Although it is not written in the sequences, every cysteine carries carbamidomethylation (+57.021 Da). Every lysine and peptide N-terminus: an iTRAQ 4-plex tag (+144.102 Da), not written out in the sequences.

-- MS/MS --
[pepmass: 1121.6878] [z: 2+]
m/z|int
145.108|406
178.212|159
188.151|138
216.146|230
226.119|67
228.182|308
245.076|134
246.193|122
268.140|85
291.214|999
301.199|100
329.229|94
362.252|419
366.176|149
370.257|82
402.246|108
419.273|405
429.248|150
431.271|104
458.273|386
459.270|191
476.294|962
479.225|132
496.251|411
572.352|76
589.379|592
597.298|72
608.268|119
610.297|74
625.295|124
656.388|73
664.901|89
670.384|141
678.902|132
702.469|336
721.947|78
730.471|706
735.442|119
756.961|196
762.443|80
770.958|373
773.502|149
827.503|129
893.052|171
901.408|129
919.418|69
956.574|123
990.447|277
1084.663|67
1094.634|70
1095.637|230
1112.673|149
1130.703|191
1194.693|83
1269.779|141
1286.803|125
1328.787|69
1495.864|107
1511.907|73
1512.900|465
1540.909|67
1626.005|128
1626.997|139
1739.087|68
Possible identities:
#1 ALEKPERPFLAILGGAK | 99%
Modifications: only the fixed ones | Formula: C96[13C]9H176N25[15N]3O25 | Calculated monoisotopic mass: 2241.3574 Da | Mass error: +1.6 ppm | Intensity explained: 72% | Backbone bonds with an ion: 14 of 16 | From protein: Phosphoglycerate kinase 2 (Pgk2, P09041) | Protein's organism: Mus musculus | Neutral mass: 2241.361 Da | Residues whose order the peaks leave open: P5-E6, P8-F9
Annotated peaks: 145.11 whole tag, 188.15 a1+, 216.15 b1+, 291.21 y1+, 329.23 b2+, 362.25 y2+, 370.26 int KP, 402.25 y3-NH3+, 419.27 y3+, 429.25 int PFLA, 458.27 b3+, 459.27 y4-NH3+, 476.29 y4+, 572.35 y5-NH3+, 589.38 y5+, 670.38 b9-NH3++, 678.90 b9++, 702.47 y6+, 730.47 b4+, 735.44 b10++, 756.96 y13++, 762.44 b11-NH3++, 770.96 b11++, 773.50 y7+, 827.50 b12++, 893.05 y14++, 956.57 b6+, 1095.64 b7-NH3+, 1112.67 b7+, 1130.70 y10+, 1269.78 y11-NH3+, 1286.80 y11+, 1495.86 y13-NH3+, 1512.90 y13+, 1540.91 b11+

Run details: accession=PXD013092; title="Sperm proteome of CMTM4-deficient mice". organism=Mus musculus. Experimental condition: material: sperm; itraq mix: Cmtm4 knockout and wild type. The protease here was trypsin. The instrument in this experiment was Q Exactive.